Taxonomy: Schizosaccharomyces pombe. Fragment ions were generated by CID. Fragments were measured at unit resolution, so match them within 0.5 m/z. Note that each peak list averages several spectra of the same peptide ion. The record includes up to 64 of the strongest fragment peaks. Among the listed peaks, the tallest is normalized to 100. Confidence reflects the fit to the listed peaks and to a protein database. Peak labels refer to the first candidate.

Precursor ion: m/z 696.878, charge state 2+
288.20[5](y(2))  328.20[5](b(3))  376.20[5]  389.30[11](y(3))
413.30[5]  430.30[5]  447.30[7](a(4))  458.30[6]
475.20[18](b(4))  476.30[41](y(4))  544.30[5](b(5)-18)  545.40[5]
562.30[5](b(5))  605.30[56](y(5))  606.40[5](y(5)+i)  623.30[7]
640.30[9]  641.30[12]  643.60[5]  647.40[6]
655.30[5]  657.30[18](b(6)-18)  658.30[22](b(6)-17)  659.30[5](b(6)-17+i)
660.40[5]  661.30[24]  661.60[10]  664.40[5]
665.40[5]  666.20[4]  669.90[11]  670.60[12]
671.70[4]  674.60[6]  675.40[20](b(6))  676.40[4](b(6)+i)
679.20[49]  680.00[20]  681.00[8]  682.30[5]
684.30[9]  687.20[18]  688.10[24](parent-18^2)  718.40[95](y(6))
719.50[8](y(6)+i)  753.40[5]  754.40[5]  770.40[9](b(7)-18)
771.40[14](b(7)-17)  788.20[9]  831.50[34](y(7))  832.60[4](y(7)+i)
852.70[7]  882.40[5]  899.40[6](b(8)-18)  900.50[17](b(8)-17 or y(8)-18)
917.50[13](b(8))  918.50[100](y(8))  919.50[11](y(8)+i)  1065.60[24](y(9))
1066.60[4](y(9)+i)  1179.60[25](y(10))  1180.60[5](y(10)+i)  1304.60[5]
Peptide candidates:
1) VNNFSIIESTLR [99%]
Chemical formula: C61H101N17O20
Theoretical neutral mass: 1391.7409 Da
Explained intensity: 67%
Organism: Schizosaccharomyces pombe
Order not fixed by the main ion series: V1-N2, L11-R12